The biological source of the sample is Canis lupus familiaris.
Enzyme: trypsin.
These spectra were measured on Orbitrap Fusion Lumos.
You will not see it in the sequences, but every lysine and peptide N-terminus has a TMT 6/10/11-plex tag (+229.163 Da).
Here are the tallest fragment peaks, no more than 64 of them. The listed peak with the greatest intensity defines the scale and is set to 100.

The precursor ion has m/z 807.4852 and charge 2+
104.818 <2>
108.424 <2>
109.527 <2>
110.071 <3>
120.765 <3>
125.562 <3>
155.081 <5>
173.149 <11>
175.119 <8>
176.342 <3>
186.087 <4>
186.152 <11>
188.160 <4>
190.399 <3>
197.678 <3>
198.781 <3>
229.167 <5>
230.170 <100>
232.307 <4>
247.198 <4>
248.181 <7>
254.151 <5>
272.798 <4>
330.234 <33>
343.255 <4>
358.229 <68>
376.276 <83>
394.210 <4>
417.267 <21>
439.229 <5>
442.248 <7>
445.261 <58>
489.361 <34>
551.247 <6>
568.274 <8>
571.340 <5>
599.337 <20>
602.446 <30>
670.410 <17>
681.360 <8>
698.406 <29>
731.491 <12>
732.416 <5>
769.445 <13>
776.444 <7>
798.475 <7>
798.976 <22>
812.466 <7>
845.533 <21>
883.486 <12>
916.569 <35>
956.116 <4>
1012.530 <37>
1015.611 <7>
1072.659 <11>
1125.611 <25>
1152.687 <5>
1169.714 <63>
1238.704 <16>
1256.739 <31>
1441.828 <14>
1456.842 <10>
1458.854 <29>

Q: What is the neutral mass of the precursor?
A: 1612.956 Da, calculated as (m/z − 1.00728) × 2.

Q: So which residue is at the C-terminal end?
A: It is lysine (K).

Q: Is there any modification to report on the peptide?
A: None.

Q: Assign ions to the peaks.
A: 376.276 y1 | 489.361 y2 | 602.446 y3 | 731.491 y4 | 845.533 y5 | 916.569 y6 | 1072.659 y8 | 1169.714 y9 | 1256.739 y10 | 358.229 b1 | 445.261 b2 | 599.337 b4 | 698.406 b5 | 769.445 b6 | 883.486 b7 | 1012.530 b8 | 1125.611 b9 | 1238.704 b10 | 1152.687 y9-17 | 330.234 a1 | 417.267 a2 | 571.340 a4 | 670.410 a5 | 798.475 precursor-18(2+) | 798.976 precursor-17(2+) | 155.081 int. PG | 186.087 int. AN | 254.151 int. PGV | 439.229 int. PGVAN | 568.274 int. PGVANE | 230.170 tag ion

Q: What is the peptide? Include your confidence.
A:
1. QSPGVANELLK [firm, 99%]